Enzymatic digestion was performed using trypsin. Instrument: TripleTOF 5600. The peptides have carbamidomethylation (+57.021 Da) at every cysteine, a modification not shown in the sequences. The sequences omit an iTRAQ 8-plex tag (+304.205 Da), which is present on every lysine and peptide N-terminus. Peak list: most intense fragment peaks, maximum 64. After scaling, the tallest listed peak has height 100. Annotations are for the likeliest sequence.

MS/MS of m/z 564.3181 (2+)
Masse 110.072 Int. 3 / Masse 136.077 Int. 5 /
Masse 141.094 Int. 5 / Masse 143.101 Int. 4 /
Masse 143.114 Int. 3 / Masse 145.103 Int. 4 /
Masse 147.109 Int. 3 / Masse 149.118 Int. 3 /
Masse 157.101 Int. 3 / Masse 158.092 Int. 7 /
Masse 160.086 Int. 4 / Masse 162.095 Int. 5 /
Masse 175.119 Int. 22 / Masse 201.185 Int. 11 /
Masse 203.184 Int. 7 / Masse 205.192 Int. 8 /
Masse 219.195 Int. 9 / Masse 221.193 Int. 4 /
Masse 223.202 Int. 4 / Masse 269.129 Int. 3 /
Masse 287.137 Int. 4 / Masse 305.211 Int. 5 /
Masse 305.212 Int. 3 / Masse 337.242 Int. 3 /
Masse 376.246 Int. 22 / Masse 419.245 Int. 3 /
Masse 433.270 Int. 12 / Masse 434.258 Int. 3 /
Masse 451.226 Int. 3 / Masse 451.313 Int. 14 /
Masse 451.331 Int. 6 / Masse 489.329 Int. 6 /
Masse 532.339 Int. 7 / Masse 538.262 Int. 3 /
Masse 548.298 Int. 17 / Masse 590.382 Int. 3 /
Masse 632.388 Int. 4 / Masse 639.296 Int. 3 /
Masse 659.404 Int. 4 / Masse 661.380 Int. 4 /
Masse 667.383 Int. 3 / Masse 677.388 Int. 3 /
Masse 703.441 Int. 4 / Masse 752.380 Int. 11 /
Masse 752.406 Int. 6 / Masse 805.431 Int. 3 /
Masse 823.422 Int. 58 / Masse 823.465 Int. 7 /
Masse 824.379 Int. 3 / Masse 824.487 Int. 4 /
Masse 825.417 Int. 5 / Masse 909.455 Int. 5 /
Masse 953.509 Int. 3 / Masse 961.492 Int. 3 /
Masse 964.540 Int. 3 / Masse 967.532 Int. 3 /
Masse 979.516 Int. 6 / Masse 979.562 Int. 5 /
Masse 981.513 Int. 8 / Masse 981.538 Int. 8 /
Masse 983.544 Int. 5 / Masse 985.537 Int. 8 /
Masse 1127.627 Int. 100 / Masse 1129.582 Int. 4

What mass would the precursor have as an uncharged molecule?
1126.622 Da, i.e. (m/z − 1.00728) × 2.

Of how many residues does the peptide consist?
7 residues.

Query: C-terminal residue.
Arginine, i.e. R.

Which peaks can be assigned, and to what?
175.12 = y1; 451.23 = y3; 538.26 = y4; 752.41 = y6; 376.25 = b1; 489.33 = b2; 590.38 = b3; 824.49 = b5; 953.51 = b6; 158.09 = y1-NH3; 287.14 = y2-NH3; 659.40 = b4-H2O; 305.21 = whole tag

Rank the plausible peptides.
ALTSFER
Match confidence: near certain
Next best: n/a

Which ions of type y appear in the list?
y1, y3, y4 and y6.

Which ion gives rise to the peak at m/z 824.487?
The peak at m/z 824.487 belongs to b5, i.e. the first 5 residues (ALTSF), charge 1+.

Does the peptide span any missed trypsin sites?
No site was missed.

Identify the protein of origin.
enoyl-CoA hydratase (HADHA, A0ABI7XMS2), residues 416 to 422.